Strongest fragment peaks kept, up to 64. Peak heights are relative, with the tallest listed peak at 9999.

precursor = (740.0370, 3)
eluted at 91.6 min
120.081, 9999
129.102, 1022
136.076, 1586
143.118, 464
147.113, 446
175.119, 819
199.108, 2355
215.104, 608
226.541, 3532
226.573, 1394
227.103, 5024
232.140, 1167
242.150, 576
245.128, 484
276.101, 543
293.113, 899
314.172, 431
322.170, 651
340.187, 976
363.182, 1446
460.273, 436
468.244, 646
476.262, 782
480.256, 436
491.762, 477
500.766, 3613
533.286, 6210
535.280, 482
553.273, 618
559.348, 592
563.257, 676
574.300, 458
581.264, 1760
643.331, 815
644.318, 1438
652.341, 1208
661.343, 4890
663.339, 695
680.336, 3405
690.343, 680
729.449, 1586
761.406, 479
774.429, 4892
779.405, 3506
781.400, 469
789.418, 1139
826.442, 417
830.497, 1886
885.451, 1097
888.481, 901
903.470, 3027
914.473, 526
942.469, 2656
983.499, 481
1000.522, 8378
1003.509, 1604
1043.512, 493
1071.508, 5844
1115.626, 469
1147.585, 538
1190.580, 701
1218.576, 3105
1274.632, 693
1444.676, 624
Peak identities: 120.081 is imm. F, 136.076 is imm. Y, 175.119 is y1, 199.108 is int. PE-CO, 227.103 is int. PE, 232.140 is y2, 242.150 is int. LQ, 245.128 is int. FP, 293.113 is int. YE, 340.187 is int. PEL, 363.182 is y3, 468.244 is int. PELQ, 476.262 is y4, 491.762 is y9-H2O 2+, 500.766 is y9 2+, 533.286 is y5, 553.273 is a6, 563.257 is b6-H2O, 574.300 is y10 2+, 581.264 is b6, 644.318 is y6-NH3, 652.341 is a7, 661.343 is y6, 680.336 is b7, 774.429 is y7, 779.405 is b8, 885.451 is y8-H2O, 903.470 is y8, 914.473 is a9, 942.469 is b9, 983.499 is y9-NH3, 1000.522 is y9, 1043.512 is a10, 1071.508 is b10, 1147.585 is y10, 1190.580 is a11, 1218.576 is b11, 1444.676 is b13
Peptide candidates:
- ADIGSHVVYEFPELQGIMGR | 0.99
Molecular formula: C99H152N26O30S; Theoretical neutral mass: 2217.0888 Da; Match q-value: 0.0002; Source protein: Glycine--tRNA ligase beta subunit (glyS, A0ABX5QR21); Precursor neutral mass: 2217.089 Da; Order not shown by the fragments: A1-H6
Probably co-isolated: KVFEGEVVDVDGLTGIVDVVK (3+, m/z 739.74): 147.113 is y1, 460.273 is y4, 559.348 is y5, 690.343 is b6, 729.449 is y7, 789.418 is b7, 830.497 is y8, 888.481 is b8, 1003.509 is b9, 1115.626 is y11, 1274.632 is b12

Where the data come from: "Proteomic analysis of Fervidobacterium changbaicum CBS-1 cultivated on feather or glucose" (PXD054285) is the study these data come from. The origin of the sample is Fervidobacterium changbaicum. Digestion of the proteins employed trypsin. Mass spectrometer used: Orbitrap Exploris 480.